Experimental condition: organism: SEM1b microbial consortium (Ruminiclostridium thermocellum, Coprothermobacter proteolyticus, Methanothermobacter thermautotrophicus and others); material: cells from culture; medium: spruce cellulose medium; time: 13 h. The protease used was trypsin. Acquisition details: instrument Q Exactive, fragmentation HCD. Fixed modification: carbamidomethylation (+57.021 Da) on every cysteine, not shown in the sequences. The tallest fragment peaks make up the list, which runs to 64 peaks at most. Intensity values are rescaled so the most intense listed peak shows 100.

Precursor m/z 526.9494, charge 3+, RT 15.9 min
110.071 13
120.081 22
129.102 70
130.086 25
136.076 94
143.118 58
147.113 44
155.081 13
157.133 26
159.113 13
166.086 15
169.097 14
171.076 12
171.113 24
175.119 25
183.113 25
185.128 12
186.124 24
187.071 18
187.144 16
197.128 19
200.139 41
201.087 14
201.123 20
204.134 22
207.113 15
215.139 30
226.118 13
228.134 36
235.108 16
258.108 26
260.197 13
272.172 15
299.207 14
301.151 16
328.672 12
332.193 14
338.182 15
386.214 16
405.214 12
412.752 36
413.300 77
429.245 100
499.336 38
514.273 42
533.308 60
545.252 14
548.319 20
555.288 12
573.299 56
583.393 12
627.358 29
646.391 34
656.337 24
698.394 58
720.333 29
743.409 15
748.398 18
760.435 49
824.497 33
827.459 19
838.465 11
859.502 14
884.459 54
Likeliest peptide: KGIYAINVM[+15.9949]GSPGAGK, very high
Mass error: +1.8 ppm; Explained intensity: 41%; Backbone bonds with an ion: 11 of 15; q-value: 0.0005; Protein: Hydrogenase accessory protein HypB (Cthe_3017, A3DJT4); Protein positions: 31-46; Taxon: Acetivibrio thermocellus; Order not fixed by the main ion series: K1-G2, Y4-A5, G10-S11, G13-A14
What each peak is:
* 147.113 = y1
* 204.134 = y2
* 332.193 = y4
* 429.245 = y5
* 573.299 = y7
* 720.333 = y8
* 186.124 = b2
* 299.207 = b3
* 533.308 = b5
* 646.391 = b6
* 760.435 = b7
* 859.502 = b8
* 129.102 = y1-H2O
* 130.086 = y1-NH3
* 555.288 = y7-H2O
* 656.337 = y8-CH4SO
* 169.097 = b2-NH3
* 743.409 = b7-NH3
* 226.118 = internal PGA
* 405.214 = internal GIYA
* 136.076 = immonium Y
Another precursor seems to contribute: GLGEALQNPR (2+, m/z 527.79): b2 171.113, y1 175.119, b3 228.134, y2 272.172, y3 386.214, y4 514.273, y5 627.358, y6 698.394, y8 884.459